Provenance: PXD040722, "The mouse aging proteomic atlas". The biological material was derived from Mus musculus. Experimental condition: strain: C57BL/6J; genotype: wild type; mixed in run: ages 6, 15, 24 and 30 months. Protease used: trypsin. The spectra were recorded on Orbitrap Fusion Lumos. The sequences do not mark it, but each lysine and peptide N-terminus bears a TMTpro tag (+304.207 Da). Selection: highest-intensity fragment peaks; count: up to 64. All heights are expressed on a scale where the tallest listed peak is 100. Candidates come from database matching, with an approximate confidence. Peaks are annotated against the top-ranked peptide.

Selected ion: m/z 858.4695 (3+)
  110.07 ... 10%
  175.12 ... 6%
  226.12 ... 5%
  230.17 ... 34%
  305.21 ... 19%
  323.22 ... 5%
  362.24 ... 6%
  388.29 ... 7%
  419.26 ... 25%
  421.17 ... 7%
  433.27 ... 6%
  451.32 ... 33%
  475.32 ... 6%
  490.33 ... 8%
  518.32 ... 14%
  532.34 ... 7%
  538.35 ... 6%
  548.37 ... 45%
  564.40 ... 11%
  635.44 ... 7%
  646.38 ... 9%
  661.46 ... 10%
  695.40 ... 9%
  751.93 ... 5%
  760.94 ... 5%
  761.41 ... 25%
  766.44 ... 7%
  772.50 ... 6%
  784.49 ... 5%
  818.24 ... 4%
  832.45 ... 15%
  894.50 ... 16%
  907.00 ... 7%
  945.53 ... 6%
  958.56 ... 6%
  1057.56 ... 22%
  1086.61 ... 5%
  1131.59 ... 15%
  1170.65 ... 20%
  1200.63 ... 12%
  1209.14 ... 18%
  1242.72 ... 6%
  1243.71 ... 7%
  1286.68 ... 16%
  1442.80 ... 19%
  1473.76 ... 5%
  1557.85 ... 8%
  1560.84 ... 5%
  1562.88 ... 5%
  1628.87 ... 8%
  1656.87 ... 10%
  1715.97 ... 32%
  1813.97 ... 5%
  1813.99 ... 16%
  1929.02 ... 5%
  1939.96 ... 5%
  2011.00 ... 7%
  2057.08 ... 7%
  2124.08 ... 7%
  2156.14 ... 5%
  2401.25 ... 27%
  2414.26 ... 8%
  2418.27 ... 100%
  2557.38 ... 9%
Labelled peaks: 110.07: imm. H; 305.21: cleaved tag; 419.26: b1; 451.32: y1; 490.33: a2; 518.32: b2; 564.40: y2; 635.44: y3; 646.38: b3; 761.41: b4; 772.50: y4; 832.45: b5; 907.00: y14(2+); 945.53: b6; 958.56: y6; 1131.59: b8; 1242.72: y8; 1442.80: y10; 1628.87: y12
Interpretation: NVQDAIADAEQRGEHALK 99%
Mods: only the fixed ones | Theoretical neutral mass: 2572.3855 Da | Error: +0.5 ppm | Bonds covered: 13 of 17 | Protein match: Keratin, type II cytoskeletal 2 epidermal (KRT2, P35908) | Residues: 419-436 | Protein's organism: Homo sapiens | Neutral mass: 2572.387 Da | Order taken from the database: A7-D8, A9-E10, Q11-R12, G13-E14